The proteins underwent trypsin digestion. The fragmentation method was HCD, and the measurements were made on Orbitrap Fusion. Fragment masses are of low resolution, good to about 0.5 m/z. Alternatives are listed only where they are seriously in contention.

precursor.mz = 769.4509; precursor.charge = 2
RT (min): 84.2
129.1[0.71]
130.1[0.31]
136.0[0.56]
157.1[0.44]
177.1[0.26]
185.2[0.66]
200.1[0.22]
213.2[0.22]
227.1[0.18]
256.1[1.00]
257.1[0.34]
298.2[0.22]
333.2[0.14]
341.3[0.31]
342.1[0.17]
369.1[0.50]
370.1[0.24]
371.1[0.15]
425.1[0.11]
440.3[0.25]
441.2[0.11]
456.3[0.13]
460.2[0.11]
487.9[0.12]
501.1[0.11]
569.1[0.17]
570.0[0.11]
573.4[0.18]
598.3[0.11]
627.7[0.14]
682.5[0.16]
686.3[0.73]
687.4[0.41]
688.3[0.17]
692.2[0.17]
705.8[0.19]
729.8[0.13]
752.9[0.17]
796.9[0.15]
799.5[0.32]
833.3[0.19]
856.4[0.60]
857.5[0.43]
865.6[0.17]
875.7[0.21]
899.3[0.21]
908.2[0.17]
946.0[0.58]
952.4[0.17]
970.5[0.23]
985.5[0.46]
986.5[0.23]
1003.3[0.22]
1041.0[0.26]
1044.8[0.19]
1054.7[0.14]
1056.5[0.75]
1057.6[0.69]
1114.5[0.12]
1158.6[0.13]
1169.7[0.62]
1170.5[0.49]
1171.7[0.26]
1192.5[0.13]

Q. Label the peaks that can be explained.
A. 460.2 = y4; 686.3 = y6 +PE; 799.5 = y7 +I; 856.4 = y8 +G; 985.5 = y9 +E; 1056.5 = y10 +A; 1169.7 = y11 +I; 185.2 = b2 +AI; 256.1 = b3 +A; 369.1 = b4 +I; 682.5 = b7 +IAE; 157.1 = a2; 687.4 = y6 M+1; 986.5 = y9 M+1; 1170.5 = y11 M+1

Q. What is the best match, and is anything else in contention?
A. {"AIAIIAEGIPEALTR": 0.99}

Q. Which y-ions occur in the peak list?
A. y4, y6, y7, y8, y9, y10 and y11.

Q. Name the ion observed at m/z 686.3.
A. The signal at m/z 686.3 corresponds to y6, namely the last 6 residues (PEALTR), charge 1+.